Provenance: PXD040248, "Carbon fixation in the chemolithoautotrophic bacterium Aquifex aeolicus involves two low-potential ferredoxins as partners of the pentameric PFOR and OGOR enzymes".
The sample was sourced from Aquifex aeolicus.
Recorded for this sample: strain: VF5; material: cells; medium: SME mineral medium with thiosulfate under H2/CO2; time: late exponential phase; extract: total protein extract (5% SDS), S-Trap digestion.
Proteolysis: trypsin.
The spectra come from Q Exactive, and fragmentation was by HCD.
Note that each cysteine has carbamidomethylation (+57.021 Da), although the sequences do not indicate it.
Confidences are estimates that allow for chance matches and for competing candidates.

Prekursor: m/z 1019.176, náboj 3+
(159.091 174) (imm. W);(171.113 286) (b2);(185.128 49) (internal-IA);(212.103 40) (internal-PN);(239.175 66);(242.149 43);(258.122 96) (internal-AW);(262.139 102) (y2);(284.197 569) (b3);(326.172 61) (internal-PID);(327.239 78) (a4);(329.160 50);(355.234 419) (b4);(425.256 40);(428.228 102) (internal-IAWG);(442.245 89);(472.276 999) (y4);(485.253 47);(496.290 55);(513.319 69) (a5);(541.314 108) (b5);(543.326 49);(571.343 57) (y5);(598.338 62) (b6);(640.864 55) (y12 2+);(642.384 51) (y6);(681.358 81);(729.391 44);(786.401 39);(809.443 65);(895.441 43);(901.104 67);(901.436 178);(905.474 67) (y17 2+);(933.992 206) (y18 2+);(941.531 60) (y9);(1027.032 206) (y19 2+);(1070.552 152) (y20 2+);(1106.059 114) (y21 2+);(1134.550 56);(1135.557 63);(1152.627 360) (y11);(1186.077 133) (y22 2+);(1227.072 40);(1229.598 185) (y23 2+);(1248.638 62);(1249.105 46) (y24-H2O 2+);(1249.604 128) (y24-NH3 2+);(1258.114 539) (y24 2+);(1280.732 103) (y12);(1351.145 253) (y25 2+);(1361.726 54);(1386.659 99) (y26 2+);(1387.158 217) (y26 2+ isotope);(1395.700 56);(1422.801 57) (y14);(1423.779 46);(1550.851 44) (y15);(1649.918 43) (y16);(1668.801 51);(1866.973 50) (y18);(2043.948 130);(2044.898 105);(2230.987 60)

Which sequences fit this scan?
* AVIAWGSCASWGCVQAAKPNPTTAVPIDK (99%)